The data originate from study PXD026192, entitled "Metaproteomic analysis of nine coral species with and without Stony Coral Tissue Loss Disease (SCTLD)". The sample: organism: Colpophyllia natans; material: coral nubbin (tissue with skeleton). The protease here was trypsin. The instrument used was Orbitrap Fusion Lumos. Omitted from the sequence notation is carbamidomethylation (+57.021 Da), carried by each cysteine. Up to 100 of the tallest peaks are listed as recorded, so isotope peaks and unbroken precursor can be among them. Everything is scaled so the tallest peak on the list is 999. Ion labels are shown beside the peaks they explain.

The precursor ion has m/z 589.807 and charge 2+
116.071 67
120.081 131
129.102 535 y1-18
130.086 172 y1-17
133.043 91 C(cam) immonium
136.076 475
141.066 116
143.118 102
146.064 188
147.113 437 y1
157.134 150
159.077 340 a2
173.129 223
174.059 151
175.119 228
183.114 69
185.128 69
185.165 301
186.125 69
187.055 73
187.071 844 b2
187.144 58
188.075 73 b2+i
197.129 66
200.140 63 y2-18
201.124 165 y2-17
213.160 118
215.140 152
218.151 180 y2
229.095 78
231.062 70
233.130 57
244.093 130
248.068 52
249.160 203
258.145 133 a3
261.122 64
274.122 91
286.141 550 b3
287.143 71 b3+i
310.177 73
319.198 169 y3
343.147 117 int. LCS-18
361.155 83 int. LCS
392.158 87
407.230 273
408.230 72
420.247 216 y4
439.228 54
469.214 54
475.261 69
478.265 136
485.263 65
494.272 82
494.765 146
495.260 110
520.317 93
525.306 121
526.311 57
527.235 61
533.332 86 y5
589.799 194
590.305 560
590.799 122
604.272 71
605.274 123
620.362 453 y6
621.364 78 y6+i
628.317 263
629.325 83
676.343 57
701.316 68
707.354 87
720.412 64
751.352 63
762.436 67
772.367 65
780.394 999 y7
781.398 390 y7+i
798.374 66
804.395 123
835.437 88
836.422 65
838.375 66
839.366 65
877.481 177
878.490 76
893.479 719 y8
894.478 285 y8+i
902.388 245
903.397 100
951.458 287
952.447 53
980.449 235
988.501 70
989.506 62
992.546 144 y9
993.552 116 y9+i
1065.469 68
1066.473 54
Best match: GEVLCSITTAK
Confidence: high
Modified residues: only the fixed ones
Formula: C49H87N13O18S
Calculated monoisotopic mass: 1177.6013 Da
Explained intensity: 46%
Bond coverage: 9 of 10
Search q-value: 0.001